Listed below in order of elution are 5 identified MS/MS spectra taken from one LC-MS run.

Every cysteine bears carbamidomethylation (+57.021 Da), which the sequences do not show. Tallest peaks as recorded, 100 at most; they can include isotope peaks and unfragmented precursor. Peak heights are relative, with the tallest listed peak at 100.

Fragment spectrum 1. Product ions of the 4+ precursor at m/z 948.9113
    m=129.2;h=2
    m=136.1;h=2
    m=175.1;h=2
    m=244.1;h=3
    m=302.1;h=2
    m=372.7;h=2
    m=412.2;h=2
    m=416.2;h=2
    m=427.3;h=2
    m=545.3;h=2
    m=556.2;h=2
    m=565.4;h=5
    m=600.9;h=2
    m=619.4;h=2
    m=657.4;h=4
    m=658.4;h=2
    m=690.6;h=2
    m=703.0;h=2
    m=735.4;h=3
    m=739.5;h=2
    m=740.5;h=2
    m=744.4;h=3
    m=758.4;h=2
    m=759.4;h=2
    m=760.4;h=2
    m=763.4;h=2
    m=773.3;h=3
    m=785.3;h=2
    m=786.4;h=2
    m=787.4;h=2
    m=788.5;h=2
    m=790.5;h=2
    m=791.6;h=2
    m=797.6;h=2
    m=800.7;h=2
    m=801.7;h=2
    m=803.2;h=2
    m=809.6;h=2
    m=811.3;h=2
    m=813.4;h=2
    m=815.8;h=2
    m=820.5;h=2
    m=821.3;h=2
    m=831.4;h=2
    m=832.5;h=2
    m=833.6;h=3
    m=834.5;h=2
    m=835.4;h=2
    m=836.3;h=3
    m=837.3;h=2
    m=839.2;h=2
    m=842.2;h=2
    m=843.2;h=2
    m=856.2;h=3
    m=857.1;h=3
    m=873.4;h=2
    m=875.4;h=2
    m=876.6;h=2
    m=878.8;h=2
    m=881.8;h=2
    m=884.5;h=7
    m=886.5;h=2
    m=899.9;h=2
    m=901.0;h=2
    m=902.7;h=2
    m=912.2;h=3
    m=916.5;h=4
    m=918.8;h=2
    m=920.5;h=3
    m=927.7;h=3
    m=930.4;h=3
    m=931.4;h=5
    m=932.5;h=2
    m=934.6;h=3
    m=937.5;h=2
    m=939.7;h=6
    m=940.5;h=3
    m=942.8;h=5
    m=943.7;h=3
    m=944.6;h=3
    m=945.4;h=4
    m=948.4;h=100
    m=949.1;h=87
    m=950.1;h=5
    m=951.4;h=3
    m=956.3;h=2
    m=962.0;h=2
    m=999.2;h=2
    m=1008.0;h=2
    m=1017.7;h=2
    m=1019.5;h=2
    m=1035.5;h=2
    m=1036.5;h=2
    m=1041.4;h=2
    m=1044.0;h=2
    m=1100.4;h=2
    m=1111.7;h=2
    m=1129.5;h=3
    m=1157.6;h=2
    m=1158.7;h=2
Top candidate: DGENEEESTKDELSSQLTEHEYLPSNSSTEHDR (0.99)
Neutral mass: 3791.616 Da
Identified fragments:
* 136.1 = imm Y
* 175.1 = y1
* 302.1 = b3
* 372.7 = y6²⁺
* 416.2 = b4
* 427.3 = y3
* 545.3 = b5
* 556.2 = y4
* 657.4 = y5
* 658.4 = y5+i
* 744.4 = y6
* 785.3 = b7-H2O
* 803.2 = b7
* 813.4 = y7-H2O
* 831.4 = y7
* 873.4 = b8-NH3
* 901.0 = y15²⁺
* 944.6 = precursor-H2O⁴⁺
* 945.4 = y8
* 951.4 = y16²⁺
* 1008.0 = y17²⁺
* 1129.5 = y10

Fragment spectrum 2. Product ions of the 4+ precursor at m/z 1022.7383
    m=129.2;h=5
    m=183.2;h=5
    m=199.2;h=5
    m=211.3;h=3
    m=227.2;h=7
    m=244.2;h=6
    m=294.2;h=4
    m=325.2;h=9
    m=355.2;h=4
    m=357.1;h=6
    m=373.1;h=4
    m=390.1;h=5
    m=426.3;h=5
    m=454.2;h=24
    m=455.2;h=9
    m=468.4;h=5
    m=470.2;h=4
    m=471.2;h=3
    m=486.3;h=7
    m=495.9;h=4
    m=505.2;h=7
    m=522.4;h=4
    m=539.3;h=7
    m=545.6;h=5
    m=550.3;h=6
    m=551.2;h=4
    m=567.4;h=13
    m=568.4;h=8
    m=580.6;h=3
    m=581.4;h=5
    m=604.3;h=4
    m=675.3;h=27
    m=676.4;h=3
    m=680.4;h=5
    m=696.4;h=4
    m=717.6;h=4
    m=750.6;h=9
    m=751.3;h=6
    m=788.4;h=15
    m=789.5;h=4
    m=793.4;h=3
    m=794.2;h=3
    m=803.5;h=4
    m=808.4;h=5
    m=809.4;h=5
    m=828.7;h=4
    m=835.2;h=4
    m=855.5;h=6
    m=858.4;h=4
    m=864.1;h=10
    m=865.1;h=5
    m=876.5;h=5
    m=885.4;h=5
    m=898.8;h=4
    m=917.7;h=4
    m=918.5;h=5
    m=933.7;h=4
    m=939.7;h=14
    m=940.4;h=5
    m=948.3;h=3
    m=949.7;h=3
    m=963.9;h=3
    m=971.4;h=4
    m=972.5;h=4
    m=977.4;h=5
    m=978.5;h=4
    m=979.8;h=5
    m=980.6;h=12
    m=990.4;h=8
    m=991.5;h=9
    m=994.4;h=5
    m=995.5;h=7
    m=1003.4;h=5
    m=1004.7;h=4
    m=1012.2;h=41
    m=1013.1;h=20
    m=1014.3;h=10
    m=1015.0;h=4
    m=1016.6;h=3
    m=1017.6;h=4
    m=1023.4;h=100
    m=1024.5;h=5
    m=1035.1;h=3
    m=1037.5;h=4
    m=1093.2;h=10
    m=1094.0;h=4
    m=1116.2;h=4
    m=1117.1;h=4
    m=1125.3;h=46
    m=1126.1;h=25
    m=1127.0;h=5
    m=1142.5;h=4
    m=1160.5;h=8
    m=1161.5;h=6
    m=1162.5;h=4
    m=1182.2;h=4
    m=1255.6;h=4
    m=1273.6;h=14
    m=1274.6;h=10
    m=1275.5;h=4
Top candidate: EDKLPYEDVAIPLNELPEPEQDNGGTTESVKEQEM[Oxidation]K (0.99)
Neutral mass: 4086.924 Da
Identified fragments:
* 294.2 = y2
* 355.2 = b3-H2O
* 373.1 = b3
* 454.2 = y7²⁺
* 486.3 = b4
* 495.9 = b8²⁺
* 580.6 = b10²⁺
* 675.3 = y18³⁺
* 680.4 = y5
* 750.6 = y20³⁺
* 788.4 = y21³⁺
* 808.4 = y6
* 858.4 = b7-NH3
* 864.1 = b15²⁺
* 990.4 = b8
* 994.4 = y8
* 1012.2 = y18²⁺
* 1125.3 = y20²⁺
* 1142.5 = b10-H2O
* 1160.5 = b10
* 1161.5 = b10+i
* 1255.6 = b11-H2O
* 1273.6 = b11
* 1274.6 = b11+i

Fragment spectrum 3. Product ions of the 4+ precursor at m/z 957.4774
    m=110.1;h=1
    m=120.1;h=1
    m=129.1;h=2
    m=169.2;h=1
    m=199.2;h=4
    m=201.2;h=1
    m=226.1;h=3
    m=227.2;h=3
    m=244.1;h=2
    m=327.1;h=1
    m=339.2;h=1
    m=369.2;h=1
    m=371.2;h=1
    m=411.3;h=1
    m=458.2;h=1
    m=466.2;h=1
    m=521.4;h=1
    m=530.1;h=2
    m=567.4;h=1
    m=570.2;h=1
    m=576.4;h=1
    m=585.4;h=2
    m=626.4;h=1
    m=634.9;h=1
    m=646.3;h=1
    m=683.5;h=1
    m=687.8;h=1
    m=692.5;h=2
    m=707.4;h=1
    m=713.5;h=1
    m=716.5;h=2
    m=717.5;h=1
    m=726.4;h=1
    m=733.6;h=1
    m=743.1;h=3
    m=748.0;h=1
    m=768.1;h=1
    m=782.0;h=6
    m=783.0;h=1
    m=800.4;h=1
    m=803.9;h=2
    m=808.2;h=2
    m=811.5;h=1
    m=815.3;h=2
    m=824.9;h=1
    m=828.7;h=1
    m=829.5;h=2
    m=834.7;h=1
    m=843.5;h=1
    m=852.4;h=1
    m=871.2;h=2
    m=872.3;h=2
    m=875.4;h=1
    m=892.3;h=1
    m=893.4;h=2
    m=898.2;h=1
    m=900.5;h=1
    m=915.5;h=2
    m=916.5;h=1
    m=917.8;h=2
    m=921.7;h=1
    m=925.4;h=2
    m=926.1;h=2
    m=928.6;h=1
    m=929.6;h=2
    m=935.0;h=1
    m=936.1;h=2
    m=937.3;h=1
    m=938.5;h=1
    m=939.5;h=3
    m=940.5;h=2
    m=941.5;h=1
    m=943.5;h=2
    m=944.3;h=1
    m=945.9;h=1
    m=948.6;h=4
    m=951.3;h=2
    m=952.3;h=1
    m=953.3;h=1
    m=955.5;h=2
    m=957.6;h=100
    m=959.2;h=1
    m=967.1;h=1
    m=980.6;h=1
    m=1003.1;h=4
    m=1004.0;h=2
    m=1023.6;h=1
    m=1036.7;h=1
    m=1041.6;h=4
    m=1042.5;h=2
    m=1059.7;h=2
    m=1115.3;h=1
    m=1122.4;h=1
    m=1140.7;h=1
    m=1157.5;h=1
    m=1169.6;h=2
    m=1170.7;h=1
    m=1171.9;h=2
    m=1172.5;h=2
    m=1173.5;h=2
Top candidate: LLSGVREGQTQVDTPQIGDM[Oxidation]AYWSHPIDLHFATK (0.99)
Neutral mass: 3825.880 Da
Identified fragments:
* 110.1 = imm H
* 120.1 = imm F
* 129.1 = y1-H2O
* 199.2 = a2
* 227.2 = b2
* 371.2 = b4
* 466.2 = y4
* 585.4 = b11²⁺
* 626.4 = b6
* 634.9 = b12²⁺
* 692.5 = b13²⁺
* 716.5 = y6
* 717.5 = y6+i
* 726.4 = y12²⁺
* 743.1 = b14²⁺
* 782.0 = y20³⁺
* 1003.1 = y17²⁺
* 1059.7 = y18²⁺
* 1169.6 = b11
* 1170.7 = b11+i
* 1172.5 = y20²⁺

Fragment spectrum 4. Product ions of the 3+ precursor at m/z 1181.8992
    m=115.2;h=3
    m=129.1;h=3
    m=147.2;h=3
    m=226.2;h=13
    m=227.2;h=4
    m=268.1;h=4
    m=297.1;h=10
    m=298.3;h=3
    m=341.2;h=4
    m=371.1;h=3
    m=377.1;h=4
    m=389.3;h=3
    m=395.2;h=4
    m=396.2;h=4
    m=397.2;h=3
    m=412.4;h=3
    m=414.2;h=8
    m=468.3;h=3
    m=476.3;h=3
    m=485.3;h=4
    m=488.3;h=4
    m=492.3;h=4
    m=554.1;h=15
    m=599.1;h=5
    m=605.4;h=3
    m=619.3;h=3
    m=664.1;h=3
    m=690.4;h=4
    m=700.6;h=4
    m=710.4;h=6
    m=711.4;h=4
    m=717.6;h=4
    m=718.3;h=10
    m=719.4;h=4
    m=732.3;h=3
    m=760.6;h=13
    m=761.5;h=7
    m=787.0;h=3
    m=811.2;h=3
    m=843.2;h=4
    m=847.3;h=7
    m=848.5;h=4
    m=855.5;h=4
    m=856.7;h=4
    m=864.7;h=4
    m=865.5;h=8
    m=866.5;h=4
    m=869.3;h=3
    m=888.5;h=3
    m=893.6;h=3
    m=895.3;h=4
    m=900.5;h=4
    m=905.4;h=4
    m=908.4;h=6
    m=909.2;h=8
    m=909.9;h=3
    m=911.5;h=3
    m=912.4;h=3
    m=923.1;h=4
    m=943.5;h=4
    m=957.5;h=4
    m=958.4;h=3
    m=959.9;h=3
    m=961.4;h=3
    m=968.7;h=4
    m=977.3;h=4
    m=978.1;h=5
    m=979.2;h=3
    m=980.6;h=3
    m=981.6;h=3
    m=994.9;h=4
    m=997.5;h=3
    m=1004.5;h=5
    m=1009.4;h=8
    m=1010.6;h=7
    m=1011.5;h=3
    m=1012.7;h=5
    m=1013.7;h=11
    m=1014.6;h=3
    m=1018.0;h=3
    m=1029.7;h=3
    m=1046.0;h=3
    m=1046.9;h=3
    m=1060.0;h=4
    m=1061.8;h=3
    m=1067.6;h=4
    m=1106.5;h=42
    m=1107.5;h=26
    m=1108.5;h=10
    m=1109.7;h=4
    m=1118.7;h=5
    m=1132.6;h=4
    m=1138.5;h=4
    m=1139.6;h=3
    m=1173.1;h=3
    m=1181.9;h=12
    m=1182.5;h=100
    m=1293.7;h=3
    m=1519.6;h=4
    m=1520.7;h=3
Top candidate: LGSHPLLFSGEVDCTDPQAPSTQPPTCYVELK (0.99)
Neutral mass: 3542.676 Da
Identified fragments:
* 129.1 = y1-H2O
* 147.2 = y1
* 371.1 = y3-H2O
* 377.1 = b4-H2O
* 395.2 = b4
* 488.3 = y4
* 492.3 = b5
* 554.1 = y9²⁺
* 605.4 = b6
* 619.3 = b12²⁺
* 690.4 = a7
* 718.3 = b7
* 719.4 = b7+i
* 760.6 = y13²⁺
* 811.2 = y6
* 865.5 = b8
* 866.5 = b8+i
* 895.3 = y7-NH3
* 908.4 = y16²⁺
* 977.3 = b18²⁺
* 981.6 = a10
* 1009.4 = y8
* 1106.5 = y9
* 1107.5 = y9+i
* 1138.5 = b11
* 1139.6 = b11+i
* 1519.6 = y13
* 1520.7 = y13+i

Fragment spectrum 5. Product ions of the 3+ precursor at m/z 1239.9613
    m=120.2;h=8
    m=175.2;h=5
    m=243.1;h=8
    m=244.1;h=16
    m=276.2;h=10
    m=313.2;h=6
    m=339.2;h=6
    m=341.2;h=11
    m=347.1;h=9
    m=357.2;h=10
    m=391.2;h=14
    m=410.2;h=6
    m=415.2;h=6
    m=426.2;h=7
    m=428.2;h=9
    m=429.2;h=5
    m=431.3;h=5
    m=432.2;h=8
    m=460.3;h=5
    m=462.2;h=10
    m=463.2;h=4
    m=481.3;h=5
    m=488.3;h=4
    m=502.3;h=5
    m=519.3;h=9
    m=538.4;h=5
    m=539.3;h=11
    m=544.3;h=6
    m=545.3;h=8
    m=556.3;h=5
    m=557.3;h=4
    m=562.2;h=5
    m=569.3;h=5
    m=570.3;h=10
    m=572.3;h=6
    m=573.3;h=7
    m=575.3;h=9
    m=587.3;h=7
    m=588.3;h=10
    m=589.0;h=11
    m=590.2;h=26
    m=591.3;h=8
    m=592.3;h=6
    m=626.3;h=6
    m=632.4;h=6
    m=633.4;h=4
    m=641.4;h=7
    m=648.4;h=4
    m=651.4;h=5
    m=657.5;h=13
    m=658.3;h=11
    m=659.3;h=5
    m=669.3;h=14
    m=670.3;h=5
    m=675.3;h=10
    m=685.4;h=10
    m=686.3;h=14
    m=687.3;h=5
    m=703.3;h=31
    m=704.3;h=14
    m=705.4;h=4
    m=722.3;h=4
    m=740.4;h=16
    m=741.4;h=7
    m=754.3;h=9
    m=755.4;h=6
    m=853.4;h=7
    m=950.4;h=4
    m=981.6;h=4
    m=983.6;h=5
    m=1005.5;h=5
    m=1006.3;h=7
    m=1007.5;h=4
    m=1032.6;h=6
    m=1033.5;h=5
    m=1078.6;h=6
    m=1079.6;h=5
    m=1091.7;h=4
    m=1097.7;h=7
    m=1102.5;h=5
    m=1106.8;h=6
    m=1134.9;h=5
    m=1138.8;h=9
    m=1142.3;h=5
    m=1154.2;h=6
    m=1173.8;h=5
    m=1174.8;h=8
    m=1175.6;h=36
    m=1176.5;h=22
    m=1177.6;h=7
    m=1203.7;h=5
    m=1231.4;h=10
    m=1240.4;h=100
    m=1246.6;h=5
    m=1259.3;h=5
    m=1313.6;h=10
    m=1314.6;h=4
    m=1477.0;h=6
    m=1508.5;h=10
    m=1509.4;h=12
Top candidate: GADFQALPVGSSAAVAPLGLQLM[Oxidation]CTAPPGAVQGHWAR (0.99)
Neutral mass: 3716.862 Da
Identified fragments:
* 120.2 = imm F
* 175.2 = y1
* 244.1 = b3
* 391.2 = b4
* 415.2 = y3-NH3
* 432.2 = y3
* 519.3 = b5
* 562.2 = a6
* 569.3 = y4
* 588.3 = y11²⁺
* 590.2 = b6
* 591.3 = b6+i
* 626.3 = y5
* 675.3 = a7
* 686.3 = b7-NH3 or b15²⁺
* 703.3 = b7
* 704.3 = b7+i
* 754.3 = y6
* 755.4 = y6+i
* 853.4 = y7
* 981.6 = y9
* 1032.6 = b22²⁺
* 1078.6 = y10
* 1079.6 = y10+i
* 1102.5 = a12
* 1138.8 = y21²⁺
* 1175.6 = y11
* 1176.5 = y11+i
* 1246.6 = y12
* 1259.3 = y24²⁺
* 1508.5 = y30²⁺

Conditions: Sample details: run type: standard; material: synthetic tryptic peptide pool. Instrument and fragmentation method: Orbitrap Fusion ETD, HCD. Fragment m/z values are accurate only to about 0.5. Origin: chemical peptide synthesis.